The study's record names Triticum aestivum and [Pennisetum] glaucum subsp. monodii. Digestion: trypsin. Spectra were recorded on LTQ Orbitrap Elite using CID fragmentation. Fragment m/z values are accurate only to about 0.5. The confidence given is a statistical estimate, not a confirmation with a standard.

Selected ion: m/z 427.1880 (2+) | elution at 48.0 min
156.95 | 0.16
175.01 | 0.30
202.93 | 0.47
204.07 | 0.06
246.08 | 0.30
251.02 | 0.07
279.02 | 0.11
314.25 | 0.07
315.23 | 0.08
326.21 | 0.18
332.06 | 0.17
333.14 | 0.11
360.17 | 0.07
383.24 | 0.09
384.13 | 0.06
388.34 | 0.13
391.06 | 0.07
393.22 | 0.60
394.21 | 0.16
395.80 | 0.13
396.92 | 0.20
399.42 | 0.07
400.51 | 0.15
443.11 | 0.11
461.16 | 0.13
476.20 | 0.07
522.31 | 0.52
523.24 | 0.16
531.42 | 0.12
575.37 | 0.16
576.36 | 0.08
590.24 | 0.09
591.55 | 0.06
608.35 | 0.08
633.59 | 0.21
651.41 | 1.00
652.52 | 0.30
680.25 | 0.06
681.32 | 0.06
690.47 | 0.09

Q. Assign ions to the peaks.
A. y2 +AR 246.08; y3 +F 393.22; y4 +E 522.31; y5 +E 651.41; y5^2 326.21; b2 +SD 202.93; b3 +E 332.06; b4 +E 461.16; b5 +F 608.35; y1-H2O 156.95; b3-H2O 314.25; b4-H2O 443.11; b5-H2O 590.24; y1 or a2 175.01; y3 iso1 394.21; y4 iso1 523.24; y5 iso1 652.52

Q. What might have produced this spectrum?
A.
1) SDEEFAR - confident

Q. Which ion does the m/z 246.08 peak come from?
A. The ion observed at m/z 246.08 is y2. It represents the last 2 residues (AR), charge 1+.